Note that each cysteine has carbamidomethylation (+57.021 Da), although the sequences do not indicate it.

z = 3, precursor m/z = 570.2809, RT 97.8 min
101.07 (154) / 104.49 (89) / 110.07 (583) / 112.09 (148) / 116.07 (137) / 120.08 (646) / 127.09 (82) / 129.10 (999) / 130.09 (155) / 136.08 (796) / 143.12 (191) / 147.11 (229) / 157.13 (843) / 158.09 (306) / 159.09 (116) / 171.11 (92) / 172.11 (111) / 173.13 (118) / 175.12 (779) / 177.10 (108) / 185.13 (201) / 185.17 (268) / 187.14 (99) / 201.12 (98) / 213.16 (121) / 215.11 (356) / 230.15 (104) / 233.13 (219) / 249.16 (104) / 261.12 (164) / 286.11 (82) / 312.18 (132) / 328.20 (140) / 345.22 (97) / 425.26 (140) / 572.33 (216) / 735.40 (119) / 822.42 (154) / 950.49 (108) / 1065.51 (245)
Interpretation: ALDDTKDQSYFLHR
Probability correct: 99%
Lower-ranked matches: none
Modifications: none
Chemical formula: C75H113N21O25
Bond coverage: 9 of 13
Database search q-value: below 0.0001
Taxon: Bordetella bronchiseptica
Precursor neutral mass: 1707.821 Da
Residues whose order the peaks leave open: A1-L2, D3-K6
Assignments:
y1: 175.12
y2: 312.18
y3: 425.26
y4: 572.33
y5: 735.40
y6: 822.42
y7: 950.49
y8: 1065.51
b2: 185.13
y1-NH3: 158.09
a2: 157.13
TK internal: 230.15
immonium Q: 101.07
immonium H: 110.07
immonium R-NH3: 112.09
immonium F: 120.08
immonium Y: 136.08

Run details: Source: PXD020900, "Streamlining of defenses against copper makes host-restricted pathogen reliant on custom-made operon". Origin (species): Bordetella bronchiseptica. Experimental condition: material: cells; medium: Stainer-Scholte medium. Digestion: trypsin. Mass spectrometer used: Q Exactive.